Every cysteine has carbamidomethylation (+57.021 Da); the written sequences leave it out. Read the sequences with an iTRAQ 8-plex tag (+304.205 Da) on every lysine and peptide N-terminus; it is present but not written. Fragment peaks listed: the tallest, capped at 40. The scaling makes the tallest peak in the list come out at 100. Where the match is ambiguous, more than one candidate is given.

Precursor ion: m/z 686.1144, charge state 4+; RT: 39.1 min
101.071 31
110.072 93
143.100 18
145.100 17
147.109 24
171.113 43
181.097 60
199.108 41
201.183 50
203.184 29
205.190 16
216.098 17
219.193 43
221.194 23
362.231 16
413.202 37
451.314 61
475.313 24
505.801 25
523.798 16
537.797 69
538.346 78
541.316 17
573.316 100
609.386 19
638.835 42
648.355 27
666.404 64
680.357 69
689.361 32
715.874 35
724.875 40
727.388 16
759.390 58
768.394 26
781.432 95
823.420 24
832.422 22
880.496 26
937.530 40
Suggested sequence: GLM(ox)TTIHAMTASQPTVDGASK 99%
Mods: oxidation on M3
Formula: C102[13C]14H197N31[15N]2O38S2
Theoretical neutral mass: 2740.4349 Da
Matched intensity: 80%
Backbone bonds with an ion: 16 of 20
Observed mass: 2740.428 Da
Residues the ladder does not order: M3-I6, P14-T15
Annotation:
101.071 31 imm. Q
110.072 93 imm. H
143.100 18 ?
145.100 17 ?
147.109 24 ?
171.113 43 internal-PT-CO
181.097 60 internal-PT-H2O
199.108 41 internal-PT
201.183 50 ?
203.184 29 ?
205.190 16 ?
216.098 17 internal-SQ
219.193 43 ?
221.194 23 ?
362.231 16 b1
413.202 37 internal-PTVD
451.314 61 y1
475.313 24 b2
505.801 25 ?
523.798 16 ?
537.797 69 b7²⁺
538.346 78 y2
541.316 17 ?
573.316 100 b8²⁺
609.386 19 y3
638.835 42 b9²⁺
648.355 27 ?
666.404 64 y4
680.357 69 b10-H2O²⁺
689.361 32 b10²⁺
715.874 35 b11-H2O²⁺
724.875 40 b11²⁺
727.388 16 ?
759.390 58 b12-H2O²⁺
768.394 26 b12²⁺
781.432 95 y5
823.420 24 b13-H2O²⁺
832.422 22 b13²⁺
880.496 26 y6
937.530 40 b6

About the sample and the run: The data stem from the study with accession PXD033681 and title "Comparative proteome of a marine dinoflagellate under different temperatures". This sample is of Prorocentrum donghaiense origin. The proteins were cleaved with trypsin. Instrument used: Q Exactive. Fragmentation used: HCD.